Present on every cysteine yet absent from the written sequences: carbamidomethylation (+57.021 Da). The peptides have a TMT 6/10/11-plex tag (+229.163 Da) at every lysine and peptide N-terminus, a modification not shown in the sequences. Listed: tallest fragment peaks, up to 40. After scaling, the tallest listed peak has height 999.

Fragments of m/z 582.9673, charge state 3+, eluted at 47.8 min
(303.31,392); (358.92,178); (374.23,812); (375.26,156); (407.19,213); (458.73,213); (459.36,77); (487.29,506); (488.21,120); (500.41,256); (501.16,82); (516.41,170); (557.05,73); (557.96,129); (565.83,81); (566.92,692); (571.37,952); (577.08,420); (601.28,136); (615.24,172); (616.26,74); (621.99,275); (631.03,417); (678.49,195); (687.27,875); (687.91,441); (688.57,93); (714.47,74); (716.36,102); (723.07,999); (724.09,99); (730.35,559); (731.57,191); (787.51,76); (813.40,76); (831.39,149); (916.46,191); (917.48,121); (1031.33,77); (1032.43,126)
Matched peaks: 723.07 b10++; 687.27 b9++; 374.23 y3; 566.92 b7++; 730.35 b4; 487.29 y4; 577.08 precursor-H2O+++; 631.03 b8++; 303.31 y2; 621.99 b8-H2O++; 500.41 y8-H2O++; 407.19 y7-H2O++; 678.49 b9-H2O++; 916.46 b5; 358.92 y6++; 615.24 y5; 516.41 b6++; 375.26 y3 isotope; 831.39 y7; 601.28 b3; 557.96 b7-H2O++; 917.48 b5 isotope; 488.21 y4 isotope; 716.36 y6; 1031.33 b6; 813.40 y7-H2O; 616.26 y5 isotope
Peptide call: ELEEWDTQLAQR, probability 99%
Modified residues: only the fixed ones
Formula: C73[13C]4H120N19[15N]O26
Calculated mass: 1745.8787 Da
Protein: Ubiquitin carboxyl-terminal hydrolase 25 (Usp25, P57080)
Protein positions: 700-711
Taxon: Mus musculus
Measured neutral mass: 1745.880 Da

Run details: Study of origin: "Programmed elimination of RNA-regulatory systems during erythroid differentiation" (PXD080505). The study's record names Homo sapiens and Mus musculus. The sample: material: sorted blood reticulocytes; method: TMT multiplexed, SPS-MS3 with FAIMS; fraction: BPRP fraction 06. enzyme=trypsin. The fragments were produced by CID. Expect fragment mass errors of up to 0.5 m/z.